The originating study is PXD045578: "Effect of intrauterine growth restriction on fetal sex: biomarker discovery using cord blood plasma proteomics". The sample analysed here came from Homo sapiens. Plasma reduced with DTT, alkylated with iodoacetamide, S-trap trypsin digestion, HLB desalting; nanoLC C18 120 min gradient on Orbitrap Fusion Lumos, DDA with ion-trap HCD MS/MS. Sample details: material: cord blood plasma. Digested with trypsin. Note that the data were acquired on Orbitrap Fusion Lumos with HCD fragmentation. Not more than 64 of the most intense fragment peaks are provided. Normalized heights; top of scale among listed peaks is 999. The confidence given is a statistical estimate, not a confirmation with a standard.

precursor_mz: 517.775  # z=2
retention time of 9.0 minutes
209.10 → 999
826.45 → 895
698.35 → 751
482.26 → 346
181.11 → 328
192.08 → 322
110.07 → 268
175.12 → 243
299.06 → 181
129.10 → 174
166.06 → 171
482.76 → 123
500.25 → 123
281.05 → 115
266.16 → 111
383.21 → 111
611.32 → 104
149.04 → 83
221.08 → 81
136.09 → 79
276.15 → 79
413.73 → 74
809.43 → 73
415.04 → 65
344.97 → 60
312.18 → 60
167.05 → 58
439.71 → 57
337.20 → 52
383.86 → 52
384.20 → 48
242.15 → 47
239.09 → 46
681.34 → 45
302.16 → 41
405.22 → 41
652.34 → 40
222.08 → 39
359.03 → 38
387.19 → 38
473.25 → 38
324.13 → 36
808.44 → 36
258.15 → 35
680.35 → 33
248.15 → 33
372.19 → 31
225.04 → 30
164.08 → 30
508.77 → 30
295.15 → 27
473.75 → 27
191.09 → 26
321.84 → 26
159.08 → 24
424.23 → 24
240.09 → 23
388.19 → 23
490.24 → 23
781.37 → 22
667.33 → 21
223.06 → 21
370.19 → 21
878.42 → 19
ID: AHKSEVAHR - high
Mods: none
Formula: C43H71N17O13
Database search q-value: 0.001
Protein: Albumin (ALB, P02768)
Neutral mass: 1033.535 Da
Order taken from the database: A1-H2, E5-V6
Fragment matches:
110.07 → Imm-H
175.12 → y1
181.11 → a2
191.09 → b2-H2O
209.10 → b2
266.16 → HK internal
295.15 → y2-NH3
312.18 → y2
337.20 → b3
383.21 → y3
405.22 → y7-NH3²⁺
413.73 → y7²⁺
424.23 → b4
473.25 → y8-H2O²⁺
473.75 → y8-NH3²⁺
508.77 → precursor-H2O²⁺
611.32 → y5
652.34 → b6
680.35 → y6-H2O
698.35 → y6
808.44 → y7-H2O
809.43 → y7-NH3
826.45 → y7